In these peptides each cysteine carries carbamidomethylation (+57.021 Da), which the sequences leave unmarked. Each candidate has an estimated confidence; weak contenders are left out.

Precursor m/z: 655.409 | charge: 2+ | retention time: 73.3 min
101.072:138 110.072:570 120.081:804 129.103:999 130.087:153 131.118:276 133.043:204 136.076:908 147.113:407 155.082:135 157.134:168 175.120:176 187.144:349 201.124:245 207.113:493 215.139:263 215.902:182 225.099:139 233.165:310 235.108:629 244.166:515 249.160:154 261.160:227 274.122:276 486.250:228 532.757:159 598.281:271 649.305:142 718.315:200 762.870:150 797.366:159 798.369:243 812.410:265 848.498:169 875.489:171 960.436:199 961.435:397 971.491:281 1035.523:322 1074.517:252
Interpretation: VVLELKADVVPK
Assignment confidence: low
Observed mass: 1308.803 Da
Annotated peaks:
  129.103 y1-H2O
  130.087 y1-NH3
  147.113 y1
  244.166 y2

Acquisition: The material is from Mus musculus. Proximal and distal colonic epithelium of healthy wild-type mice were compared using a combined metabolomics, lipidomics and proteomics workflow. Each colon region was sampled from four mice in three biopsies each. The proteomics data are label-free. Sample details: genotype: wild type; health: healthy. Proteins were cut into peptides with trypsin. The instrument was Q Exactive HF-X, and the fragmentation method was HCD.